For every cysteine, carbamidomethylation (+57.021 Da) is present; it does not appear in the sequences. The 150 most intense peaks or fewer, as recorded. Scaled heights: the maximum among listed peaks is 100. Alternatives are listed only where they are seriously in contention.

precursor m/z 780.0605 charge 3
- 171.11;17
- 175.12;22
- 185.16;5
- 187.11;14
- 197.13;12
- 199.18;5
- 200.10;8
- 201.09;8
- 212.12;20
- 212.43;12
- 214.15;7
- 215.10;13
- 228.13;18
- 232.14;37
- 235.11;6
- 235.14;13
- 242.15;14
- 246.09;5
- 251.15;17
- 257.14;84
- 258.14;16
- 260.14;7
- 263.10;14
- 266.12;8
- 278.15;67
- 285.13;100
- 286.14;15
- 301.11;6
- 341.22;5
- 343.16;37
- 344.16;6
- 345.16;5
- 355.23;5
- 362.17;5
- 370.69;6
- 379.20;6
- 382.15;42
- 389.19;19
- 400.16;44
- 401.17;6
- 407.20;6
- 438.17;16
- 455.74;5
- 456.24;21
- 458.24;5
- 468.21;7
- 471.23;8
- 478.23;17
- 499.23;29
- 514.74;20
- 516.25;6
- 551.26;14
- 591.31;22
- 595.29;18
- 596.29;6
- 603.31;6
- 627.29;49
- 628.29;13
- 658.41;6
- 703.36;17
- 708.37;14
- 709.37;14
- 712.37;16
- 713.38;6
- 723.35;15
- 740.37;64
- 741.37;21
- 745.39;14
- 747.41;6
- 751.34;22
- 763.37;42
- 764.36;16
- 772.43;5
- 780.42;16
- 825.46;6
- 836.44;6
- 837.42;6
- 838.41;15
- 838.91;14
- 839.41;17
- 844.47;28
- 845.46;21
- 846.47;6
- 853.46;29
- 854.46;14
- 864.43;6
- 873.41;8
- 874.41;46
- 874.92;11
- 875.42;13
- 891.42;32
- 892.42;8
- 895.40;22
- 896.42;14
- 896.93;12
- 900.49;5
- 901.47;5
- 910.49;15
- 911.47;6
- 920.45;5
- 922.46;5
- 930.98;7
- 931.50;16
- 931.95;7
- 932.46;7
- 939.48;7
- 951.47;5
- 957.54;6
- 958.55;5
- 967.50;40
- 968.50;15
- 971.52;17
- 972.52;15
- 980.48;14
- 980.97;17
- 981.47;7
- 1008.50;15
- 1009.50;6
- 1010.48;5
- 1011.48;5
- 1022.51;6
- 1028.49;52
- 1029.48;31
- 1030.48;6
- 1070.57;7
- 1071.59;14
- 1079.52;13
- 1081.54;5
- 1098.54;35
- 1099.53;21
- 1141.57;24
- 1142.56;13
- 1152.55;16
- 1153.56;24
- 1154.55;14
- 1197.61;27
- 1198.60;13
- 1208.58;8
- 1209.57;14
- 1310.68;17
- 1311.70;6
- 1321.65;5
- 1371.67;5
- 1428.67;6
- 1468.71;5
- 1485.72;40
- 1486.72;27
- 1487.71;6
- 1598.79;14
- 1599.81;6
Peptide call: HFDVQLIGGMVLHQGDIAEMK
ID confidence: very strong
Other possibilities: none
Mods: none
Calculated monoisotopic mass: 2337.1610 Da
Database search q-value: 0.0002
Neutral mass: 2337.160 Da
Peaks accounted for: 171.11 int. IG, 187.11 int. DV-CO, 201.09 int. AE, 214.15 int. QL-CO, 215.10 int. DV, 228.13 int. VQ, 235.11 int. FD-CO, 242.15 int. QL, 246.09 int. GGM, 251.15 int. LH, 257.14 a2, 258.14 a2 isotope, 260.14 y2-H2O, 263.10 int. FD, 266.12 int. HQ, 278.15 y2, 285.13 b2, 286.14 int. GDI, 301.11 int. QGD, 341.22 int. VQL, 343.16 int. DVQ, 344.16 int. DVQ isotope, 345.16 y6-NH3++, 355.23 int. QLI, 362.17 b6-NH3++, 370.69 b6++, 382.15 b3-H2O, 389.19 y3-H2O, 400.16 b3, 401.17 b3 isotope, 407.20 y3, 438.17 int. HQGD, 455.74 b8++, 456.24 int. DVQL, 471.23 a4, 478.23 y4, 499.23 b4, 514.74 y9++, 591.31 y5, 627.29 b5, 628.29 b5 isotope, 712.37 a6, 713.38 a6 isotope, 723.35 b6-NH3, 740.37 b6, 741.37 b6 isotope, 763.37 y7, 764.36 y7 isotope, 825.46 a7, 836.44 b7-NH3, 853.46 b7, 854.46 b7 isotope, 873.41 y8-H2O, 874.41 y8-NH3, 875.42 y8-NH3 isotope, 891.42 y8, 892.42 y8 isotope, 910.49 b8, 911.47 y17-H2O++, 922.46 b17-NH3++, 930.98 b17++, 967.50 b9, 968.50 b9 isotope, 1010.48 y9-H2O, 1011.48 y9-H2O isotope, 1022.51 b19-NH3++, 1028.49 y9, 1098.54 b10, 1141.57 y10, 1197.61 b11, 1198.60 b11 isotope, 1310.68 b12, 1371.67 y12, 1428.67 y13, 1468.71 y14-NH3, 1485.72 y14, 1486.72 y14 isotope, 1487.71 y14 2nd isotope, 1598.79 y15

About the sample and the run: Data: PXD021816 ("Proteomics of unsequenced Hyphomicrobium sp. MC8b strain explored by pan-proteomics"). Sample source (organism): Hyphomicrobium sp. MC8b. Experimental condition: strain: MC8b; material: cells; medium: mineral minimal medium; time: exponential phase; genome: PRJEB40967. Proteins were subjected to digestion with trypsin. MS used: Q Exactive HF.